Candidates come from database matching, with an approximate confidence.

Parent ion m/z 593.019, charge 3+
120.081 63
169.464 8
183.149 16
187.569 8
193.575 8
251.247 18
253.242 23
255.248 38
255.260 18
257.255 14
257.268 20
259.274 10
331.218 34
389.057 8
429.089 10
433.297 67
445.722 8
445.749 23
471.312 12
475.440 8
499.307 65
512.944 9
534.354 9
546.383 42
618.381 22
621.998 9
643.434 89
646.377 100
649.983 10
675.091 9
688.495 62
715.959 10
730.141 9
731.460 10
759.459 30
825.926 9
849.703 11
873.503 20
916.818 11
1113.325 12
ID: (+229.16)-TPAFLNNFPLGK(+229.16)
Probability: 0.99
Chemical formula: C79[13C]8H135N17[15N]2O20; Monoisotopic mass: 1776.0340 Da; Matched intensity: 58%; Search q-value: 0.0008; Species: Cyprinodon variegatus; Neutral mass: 1776.035 Da; Order not shown by the fragments: P2-A3, N7-F8, G11-K12
Labelled peaks:
| m/z | ion |
|---|---|
| 120.081 | imm(F) |
| 331.218 | b1 |
| 433.297 | y2 |
| 471.312 | a3 |
| 499.307 | b3 |
| 546.383 | y3 |
| 618.381 | a4 |
| 643.434 | y4 |
| 646.377 | b4 |
| 731.460 | a5 |
| 759.459 | b5 |
| 873.503 | b6 |

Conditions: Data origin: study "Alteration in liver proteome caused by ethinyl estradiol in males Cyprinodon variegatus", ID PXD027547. Origin (species): Cyprinodon variegatus. For digestion, trypsin was used. The data come from LTQ Orbitrap Elite.